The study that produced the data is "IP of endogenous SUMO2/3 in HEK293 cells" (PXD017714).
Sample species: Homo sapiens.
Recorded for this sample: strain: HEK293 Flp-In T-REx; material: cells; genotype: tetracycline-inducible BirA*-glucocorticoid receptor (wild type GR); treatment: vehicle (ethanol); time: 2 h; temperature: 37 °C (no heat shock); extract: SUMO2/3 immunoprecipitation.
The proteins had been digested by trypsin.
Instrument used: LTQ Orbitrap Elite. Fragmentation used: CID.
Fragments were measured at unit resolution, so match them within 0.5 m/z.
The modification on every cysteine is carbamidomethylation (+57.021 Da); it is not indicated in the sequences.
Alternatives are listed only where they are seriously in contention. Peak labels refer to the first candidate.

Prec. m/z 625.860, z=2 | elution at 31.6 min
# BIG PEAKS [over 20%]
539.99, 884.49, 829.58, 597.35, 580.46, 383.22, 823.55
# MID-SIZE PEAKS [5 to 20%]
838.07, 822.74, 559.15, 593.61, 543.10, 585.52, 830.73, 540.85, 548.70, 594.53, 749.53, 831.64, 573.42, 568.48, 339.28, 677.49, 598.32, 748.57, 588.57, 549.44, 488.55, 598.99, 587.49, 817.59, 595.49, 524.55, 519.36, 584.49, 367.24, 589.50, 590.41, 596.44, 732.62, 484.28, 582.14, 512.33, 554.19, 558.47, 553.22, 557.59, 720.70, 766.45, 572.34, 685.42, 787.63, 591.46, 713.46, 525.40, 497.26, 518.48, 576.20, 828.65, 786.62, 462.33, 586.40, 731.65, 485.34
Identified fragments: 787.63 (y(7)), 884.49 (y(8) +P), 367.24 (b(4)), 539.99 (y(10)-H2O^2), 339.28 (a(4))
Potential peptides:
1) GPIVPLNVADQK	30%
Precursor neutral mass: 1249.705 Da